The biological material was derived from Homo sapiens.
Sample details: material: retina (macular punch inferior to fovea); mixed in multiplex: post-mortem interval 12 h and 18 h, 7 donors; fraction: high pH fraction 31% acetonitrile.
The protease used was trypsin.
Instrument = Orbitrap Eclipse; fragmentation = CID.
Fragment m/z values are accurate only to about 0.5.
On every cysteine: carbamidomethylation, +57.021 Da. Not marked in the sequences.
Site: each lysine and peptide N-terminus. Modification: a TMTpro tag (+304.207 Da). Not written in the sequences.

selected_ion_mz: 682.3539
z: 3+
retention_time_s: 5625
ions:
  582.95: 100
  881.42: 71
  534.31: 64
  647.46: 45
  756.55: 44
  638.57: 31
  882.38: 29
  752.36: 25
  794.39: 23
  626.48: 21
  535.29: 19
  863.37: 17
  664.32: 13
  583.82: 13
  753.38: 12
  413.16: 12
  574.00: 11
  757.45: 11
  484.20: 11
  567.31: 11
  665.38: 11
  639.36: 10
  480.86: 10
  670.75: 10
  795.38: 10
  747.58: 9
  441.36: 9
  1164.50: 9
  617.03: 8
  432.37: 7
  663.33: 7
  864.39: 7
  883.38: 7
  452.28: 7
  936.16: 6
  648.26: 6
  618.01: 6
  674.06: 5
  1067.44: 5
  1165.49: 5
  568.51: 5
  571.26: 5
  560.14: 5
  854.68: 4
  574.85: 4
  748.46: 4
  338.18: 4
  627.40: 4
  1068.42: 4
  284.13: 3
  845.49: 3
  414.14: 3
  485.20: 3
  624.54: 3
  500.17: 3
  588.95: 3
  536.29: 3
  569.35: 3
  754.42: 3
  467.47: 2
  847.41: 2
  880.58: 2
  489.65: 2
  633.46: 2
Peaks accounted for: 582.95 (y9++ or b7++) | 881.42 (y7 or b5) | 534.31 (y4) | 647.46 (b8++) | 756.55 (b10++) | 638.57 (b8-H2O++) | 752.36 (y6) | 794.39 (b4) | 626.48 (y10++) | 535.29 (y4 M+1) | 863.37 (y7-H2O or b5-H2O) | 664.32 (y5-NH3) | 753.38 (y6 M+1) | 574.00 (b7-H2O++ or y9-H2O++) | 567.31 (b2) | 795.38 (b4 M+1) | 747.58 (b10-H2O++) | 441.36 (y7++) | 1164.50 (y9 or b7) | 452.28 (b1) | 1067.44 (y8) | 338.18 (y2) | 1068.42 (y8 M+1) | 845.49 (b12-H2O++)
Candidate sequences:
#1 FDLNSPWEAFPVYR (99%)
PTMs: only the fixed ones | Elemental formula: C92[13C]7H138N20[15N]2O25 | Matched intensity: 70% | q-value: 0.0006 | Source protein: NADH dehydrogenase [ubiquinone] iron-sulfur protein 3, mitochondrial (NDUFS3, O75489) | Taxon: Homo sapiens | Order not fixed by the main ion series: L3-N4, S5-P6, A9-F10, P11-V12, Y13-R14